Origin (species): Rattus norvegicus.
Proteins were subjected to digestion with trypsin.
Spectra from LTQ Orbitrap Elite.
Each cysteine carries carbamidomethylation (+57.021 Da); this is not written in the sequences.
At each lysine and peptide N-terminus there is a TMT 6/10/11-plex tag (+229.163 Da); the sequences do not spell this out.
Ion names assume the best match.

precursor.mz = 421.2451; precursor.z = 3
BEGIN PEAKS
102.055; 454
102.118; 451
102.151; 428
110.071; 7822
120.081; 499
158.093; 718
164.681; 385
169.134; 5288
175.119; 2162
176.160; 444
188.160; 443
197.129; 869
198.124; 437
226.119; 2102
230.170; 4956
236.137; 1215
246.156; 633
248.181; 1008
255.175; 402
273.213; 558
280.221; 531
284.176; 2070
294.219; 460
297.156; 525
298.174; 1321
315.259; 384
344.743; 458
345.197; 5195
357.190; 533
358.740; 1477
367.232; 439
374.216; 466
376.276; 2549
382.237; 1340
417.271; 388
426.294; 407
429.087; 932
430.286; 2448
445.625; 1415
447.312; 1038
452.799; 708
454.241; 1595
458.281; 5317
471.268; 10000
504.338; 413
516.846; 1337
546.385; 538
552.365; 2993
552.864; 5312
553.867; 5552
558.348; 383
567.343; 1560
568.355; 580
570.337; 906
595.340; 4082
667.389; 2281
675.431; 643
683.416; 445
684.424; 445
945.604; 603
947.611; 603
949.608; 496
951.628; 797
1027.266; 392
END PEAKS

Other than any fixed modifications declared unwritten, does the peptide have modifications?
No reportable modification.

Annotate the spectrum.
175.12 y1 +R
246.16 y2 +A
374.22 y3 +Q
471.27 y4 +P
236.14 y4^2
570.34 y5 +V
667.39 y6 +P
345.20 b1 +D
458.28 b2 +L
595.34 b3 +H
298.17 b3^2
158.09 y1-NH3
357.19 y3-NH3
454.24 y4-NH3
430.29 a2
567.34 a3
169.13 internal-PV-CO
197.13 internal-PV
198.12 internal-PQ-CO
226.12 internal-PQ
297.16 internal-PQA
110.07 imm. H
230.17 whole tag

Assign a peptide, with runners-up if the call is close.
DLHPVPQAR, secure, 99%

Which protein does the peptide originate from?
Solute carrier family 38 member 10 (Slc38a10, E9PT23), residues 597 to 605.

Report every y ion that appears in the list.
y1, y2, y3, y4, y5 and y6.

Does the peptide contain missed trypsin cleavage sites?
None present.

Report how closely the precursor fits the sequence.
-0.5 ppm, based on a calculated m/z of 421.2453.